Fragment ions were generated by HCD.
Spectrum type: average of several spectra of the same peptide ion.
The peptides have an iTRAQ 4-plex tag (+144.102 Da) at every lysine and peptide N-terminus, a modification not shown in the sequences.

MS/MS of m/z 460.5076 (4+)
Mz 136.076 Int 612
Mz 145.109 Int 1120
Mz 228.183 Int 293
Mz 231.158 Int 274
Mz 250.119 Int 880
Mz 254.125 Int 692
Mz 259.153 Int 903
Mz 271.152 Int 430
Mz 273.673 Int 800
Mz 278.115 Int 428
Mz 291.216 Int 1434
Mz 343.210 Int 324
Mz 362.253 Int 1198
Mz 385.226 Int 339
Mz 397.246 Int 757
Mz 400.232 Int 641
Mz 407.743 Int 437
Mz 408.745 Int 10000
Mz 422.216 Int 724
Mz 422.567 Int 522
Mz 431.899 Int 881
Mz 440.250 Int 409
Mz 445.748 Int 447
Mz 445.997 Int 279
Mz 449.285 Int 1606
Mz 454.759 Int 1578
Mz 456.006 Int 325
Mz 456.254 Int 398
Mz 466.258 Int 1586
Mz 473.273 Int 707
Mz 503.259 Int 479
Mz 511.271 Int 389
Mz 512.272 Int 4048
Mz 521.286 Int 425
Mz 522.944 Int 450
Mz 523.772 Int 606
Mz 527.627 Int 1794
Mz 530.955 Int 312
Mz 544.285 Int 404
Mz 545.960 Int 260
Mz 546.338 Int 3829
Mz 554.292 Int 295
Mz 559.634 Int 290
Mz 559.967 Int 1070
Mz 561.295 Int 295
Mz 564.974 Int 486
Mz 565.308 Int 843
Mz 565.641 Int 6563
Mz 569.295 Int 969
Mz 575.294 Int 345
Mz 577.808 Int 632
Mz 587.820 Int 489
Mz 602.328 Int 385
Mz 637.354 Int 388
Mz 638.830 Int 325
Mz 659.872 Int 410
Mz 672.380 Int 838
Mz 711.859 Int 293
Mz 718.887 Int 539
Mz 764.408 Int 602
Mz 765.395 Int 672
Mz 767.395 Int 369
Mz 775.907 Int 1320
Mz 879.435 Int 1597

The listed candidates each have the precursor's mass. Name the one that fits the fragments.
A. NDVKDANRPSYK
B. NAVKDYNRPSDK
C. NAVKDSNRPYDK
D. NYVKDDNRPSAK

D

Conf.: 0.99
Annotation:
- 136.076: imm Y
- 145.109: tag ion
- 231.158: a1
- 259.153: b1
- 271.152: int. NR
- 273.673: y4^2+
- 291.216: y1
- 343.210: y5-NH3^2+
- 362.253: y2
- 397.246: b4^2+
- 400.232: y6-NH3^2+
- 408.745: y6^2+
- 422.216: b2
- 431.899: b8^3+
- 440.250: y9^3+
- 449.285: y3
- 454.759: b5^2+
- 456.006: parent-H2O^4+
- 456.254: parent-NH3^4+
- 466.258: y7^2+
- 473.273: y10^3+
- 503.259: int. KDD
- 512.272: b6^2+
- 521.286: b3
- 523.772: y8^2+
- 527.627: y11^3+
- 546.338: y4
- 569.295: b7^2+
- 602.328: int. VKDD
- 638.830: b8-NH3^2+
- 659.872: y9^2+